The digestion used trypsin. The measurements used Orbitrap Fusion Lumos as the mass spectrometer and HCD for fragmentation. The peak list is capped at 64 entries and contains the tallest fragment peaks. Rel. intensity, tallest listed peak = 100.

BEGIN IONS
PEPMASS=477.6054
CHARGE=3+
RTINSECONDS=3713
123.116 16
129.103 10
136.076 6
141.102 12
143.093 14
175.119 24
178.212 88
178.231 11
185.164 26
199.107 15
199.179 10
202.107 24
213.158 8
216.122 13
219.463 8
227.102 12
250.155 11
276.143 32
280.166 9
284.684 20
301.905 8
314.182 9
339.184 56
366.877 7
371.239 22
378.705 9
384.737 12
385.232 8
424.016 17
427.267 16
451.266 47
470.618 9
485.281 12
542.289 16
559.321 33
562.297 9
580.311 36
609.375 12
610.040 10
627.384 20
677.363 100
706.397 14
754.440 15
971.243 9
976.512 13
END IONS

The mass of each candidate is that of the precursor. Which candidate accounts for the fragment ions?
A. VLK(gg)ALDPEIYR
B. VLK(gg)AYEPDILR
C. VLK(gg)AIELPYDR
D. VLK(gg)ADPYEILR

VLK(gg)ALDPEIYR, labeled A. Matched b and y ions by option: 8 for A, 3 for B, 4 for C and 3 for D.

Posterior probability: 0.99
Marked peaks: imm. Y at 136.076 | y1 at 175.119 | a2 at 185.164 | b2 at 213.158 | y5(2+) at 339.184 | LK(gg)A internal at 427.267 | y3 at 451.266 | y4-18 at 562.297 | y4 at 580.311 | y5 at 677.363 | b6 at 754.440 | y8 at 976.512